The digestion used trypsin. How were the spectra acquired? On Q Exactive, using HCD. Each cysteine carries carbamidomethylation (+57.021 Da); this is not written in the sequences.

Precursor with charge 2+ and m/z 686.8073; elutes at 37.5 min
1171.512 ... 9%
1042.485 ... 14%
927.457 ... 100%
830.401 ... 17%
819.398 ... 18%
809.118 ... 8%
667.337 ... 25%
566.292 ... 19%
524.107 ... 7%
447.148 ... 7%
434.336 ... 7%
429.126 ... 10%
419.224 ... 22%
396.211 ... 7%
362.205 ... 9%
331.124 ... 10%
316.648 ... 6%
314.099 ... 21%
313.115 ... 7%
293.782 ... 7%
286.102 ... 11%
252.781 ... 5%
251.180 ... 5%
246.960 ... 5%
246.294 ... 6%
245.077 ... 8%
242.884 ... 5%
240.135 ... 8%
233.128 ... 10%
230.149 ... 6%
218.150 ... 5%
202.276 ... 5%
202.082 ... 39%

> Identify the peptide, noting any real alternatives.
{"SNEDPYTFGGGTK": 0.99}

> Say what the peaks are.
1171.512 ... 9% [y11]
1042.485 ... 14% [y10]
927.457 ... 100% [y9]
830.401 ... 17% [y8]
819.398 ... 18% [unassigned]
809.118 ... 8% [unassigned]
667.337 ... 25% [y7]
566.292 ... 19% [y6]
524.107 ... 7% [unassigned]
447.148 ... 7% [unassigned]
434.336 ... 7% [unassigned]
429.126 ... 10% [b4-17]
419.224 ... 22% [y5]
396.211 ... 7% [unassigned]
362.205 ... 9% [y4]
331.124 ... 10% [b3]
316.648 ... 6% [unassigned]
314.099 ... 21% [b3-17]
313.115 ... 7% [b3-18]
293.782 ... 7% [unassigned]
286.102 ... 11% [unassigned]
252.781 ... 5% [unassigned]
251.180 ... 5% [unassigned]
246.960 ... 5% [unassigned]
246.294 ... 6% [unassigned]
245.077 ... 8% [int(ED)]
242.884 ... 5% [unassigned]
240.135 ... 8% [unassigned]
233.128 ... 10% [unassigned]
230.149 ... 6% [y2-18]
218.150 ... 5% [unassigned]
202.276 ... 5% [unassigned]
202.082 ... 39% [b2]

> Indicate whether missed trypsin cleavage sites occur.
No site was missed.

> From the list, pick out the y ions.
y4, y5, y6, y7, y8, y9, y10 and y11.

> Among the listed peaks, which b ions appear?
b2 and b3.

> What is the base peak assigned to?
The annotation at m/z 927.457 is y9, which stands for the last 9 residues (PYTFGGGTK), charge 1+.